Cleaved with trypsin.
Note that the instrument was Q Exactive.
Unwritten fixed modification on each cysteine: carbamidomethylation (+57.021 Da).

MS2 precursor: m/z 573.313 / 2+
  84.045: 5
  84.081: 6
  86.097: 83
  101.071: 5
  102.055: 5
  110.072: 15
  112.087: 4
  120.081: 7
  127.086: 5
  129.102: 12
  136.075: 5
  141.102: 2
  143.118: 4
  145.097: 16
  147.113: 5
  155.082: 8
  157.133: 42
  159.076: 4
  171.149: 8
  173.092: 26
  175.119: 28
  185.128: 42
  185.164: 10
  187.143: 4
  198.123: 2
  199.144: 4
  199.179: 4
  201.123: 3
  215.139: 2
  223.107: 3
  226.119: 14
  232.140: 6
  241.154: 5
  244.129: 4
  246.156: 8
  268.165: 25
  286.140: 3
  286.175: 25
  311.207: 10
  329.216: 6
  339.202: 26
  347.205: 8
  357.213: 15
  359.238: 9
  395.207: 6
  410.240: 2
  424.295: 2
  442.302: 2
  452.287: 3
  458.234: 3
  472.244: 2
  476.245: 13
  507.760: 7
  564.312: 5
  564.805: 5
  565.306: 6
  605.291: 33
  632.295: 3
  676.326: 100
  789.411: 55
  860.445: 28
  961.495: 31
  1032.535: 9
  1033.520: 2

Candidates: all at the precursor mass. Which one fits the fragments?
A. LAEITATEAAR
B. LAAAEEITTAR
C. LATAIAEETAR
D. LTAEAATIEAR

Best fit: C

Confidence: 99%
Peak annotations: y1 (175.119), y2 (246.156), y3 (347.205), y4 (476.245), y5 (605.291), y6 (676.326), y7 (789.411), y7 2+ (395.207), y8 (860.445), y9 (961.495), y10 (1032.535), b2 (185.128), b3 (286.175), b4 (357.213), y4-H2O (458.234), y9-H2O 2+ (472.244), y10-H2O 2+ (507.760), b3-H2O (268.165), b4-H2O (339.202), b5-H2O (452.287), a2 (157.133), a4 (329.216), prec-H2O 2+ (564.312), prec-NH3 2+ (564.805), internal AT-CO (145.097), internal AT-H2O (155.082), internal AT (173.092), internal ATA-H2O (226.119), internal ATA (244.129), imm(E-H2O) (84.045), imm(L/I) (86.097), imm(E) (102.055), imm(R-NH3) (112.087), prec-NH3 2+ iso1 (565.306)